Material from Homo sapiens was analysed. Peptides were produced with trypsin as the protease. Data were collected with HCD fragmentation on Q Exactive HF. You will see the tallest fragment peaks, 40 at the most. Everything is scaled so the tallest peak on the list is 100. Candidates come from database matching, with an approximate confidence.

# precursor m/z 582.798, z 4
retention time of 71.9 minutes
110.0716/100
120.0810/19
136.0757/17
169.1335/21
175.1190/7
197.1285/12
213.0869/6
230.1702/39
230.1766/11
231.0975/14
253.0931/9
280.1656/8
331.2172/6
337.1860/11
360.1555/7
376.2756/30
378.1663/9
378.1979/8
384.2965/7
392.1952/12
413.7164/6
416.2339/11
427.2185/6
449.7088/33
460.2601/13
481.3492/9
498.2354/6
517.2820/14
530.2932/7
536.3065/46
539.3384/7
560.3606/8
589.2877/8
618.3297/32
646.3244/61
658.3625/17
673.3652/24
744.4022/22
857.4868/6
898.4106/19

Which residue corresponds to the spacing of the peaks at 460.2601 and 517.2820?
The peaks are 57.0219 apart, matching glycine (G) with residue mass 57.0215.

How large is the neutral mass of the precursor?
With 1.00728 as the proton mass, (m/z − 1.00728) × 4 = 2327.163 Da.

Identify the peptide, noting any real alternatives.
(tmt)-TEGEHDPVTEFIAHC(cam)K(tmt) (99%)

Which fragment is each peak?
376.2756 is y1; 536.3065 is y2; 673.3652 is y3; 337.1860 is y3^2+; 744.4022 is y4; 857.4868 is y5; 331.2172 is b1; 460.2601 is b2; 517.2820 is b3; 646.3244 is b4; 392.1952 is b5^2+; 898.4106 is b6; 449.7088 is b6^2+; 498.2354 is b7^2+; 589.2877 is b9-18^2+; 618.3297 is a4; 169.1335 is internal PV-28; 197.1285 is internal PV; 213.0869 is internal DP; 231.0975 is internal TE; 253.0931 is internal HD; 360.1555 is internal TEF-18; 378.1663 is internal TEF; 427.2185 is internal PVTE; 110.0716 is imm. H; 120.0810 is imm. F; 230.1702 is whole tag

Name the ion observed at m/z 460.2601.
The ion at m/z 460.2601 is b2, corresponding to the first 2 residues (TE), charge 1+.

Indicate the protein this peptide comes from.
Negative elongation factor C/D (NELFCD, Q8IXH7), residues 568 to 583.

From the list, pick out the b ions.
b1, b2, b3, b4, b5, b6 and b7.